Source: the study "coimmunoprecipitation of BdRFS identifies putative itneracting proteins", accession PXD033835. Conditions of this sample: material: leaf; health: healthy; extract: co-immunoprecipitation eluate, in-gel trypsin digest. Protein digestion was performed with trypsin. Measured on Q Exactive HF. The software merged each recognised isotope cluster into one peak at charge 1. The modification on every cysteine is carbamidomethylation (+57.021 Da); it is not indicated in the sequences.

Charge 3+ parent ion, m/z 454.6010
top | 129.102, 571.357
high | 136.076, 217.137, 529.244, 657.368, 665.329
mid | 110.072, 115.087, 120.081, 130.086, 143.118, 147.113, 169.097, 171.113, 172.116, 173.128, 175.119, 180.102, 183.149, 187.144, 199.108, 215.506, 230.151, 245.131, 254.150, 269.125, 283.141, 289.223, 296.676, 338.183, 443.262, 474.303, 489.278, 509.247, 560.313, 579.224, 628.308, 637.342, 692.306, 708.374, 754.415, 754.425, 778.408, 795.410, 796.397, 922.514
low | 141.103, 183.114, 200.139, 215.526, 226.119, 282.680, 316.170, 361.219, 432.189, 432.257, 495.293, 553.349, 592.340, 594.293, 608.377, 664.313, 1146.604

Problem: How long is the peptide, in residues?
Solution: 13 residues long.

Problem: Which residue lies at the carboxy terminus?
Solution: That is arginine (R).

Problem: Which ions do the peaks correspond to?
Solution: 175.119 (y1); 183.149 (a2); 361.219 (y3); 489.278 (y4); 560.313 (y5); 608.377 (b6); 657.368 (y6); 754.425 (y7); 922.514 (y9)

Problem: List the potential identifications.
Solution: LPTKPAPPAQSVR 0.99